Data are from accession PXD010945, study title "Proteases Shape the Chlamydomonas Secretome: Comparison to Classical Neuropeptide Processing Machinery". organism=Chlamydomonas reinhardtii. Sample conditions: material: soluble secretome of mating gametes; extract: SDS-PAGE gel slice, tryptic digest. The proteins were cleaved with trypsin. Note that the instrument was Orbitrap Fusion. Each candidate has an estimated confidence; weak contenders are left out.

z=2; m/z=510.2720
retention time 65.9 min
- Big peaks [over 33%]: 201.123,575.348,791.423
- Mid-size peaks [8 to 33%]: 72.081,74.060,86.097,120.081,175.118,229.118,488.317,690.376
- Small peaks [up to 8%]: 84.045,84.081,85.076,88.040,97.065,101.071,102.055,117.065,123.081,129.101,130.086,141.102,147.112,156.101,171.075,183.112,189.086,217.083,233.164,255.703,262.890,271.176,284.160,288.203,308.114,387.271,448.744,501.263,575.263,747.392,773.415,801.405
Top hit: DLTDSTVLR
Est. probability: 99%
Chemical formula: C42H74N12O17
Theoretical neutral mass: 1018.5295 Da
Mass error: -0.0 ppm
Explained intensity: 81%
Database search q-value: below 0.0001
Taxon: Chlamydomonas reinhardtii
Order not shown by the fragments: D1-L2
Annotation: 175.118 y1, 288.203 y2, 387.271 y3, 488.317 y4, 575.348 y5, 690.376 y6, 791.423 y7, 229.118 b2, 271.176 y2-NH3, 773.415 y7-H2O, 88.040 a1, 201.123 a2, 501.263 precursor-H2O++, 171.075 internal-ST-H2O, 189.086 internal-ST, 217.083 internal-TD, 72.081 immonium V, 74.060 immonium T, 86.097 immonium L/I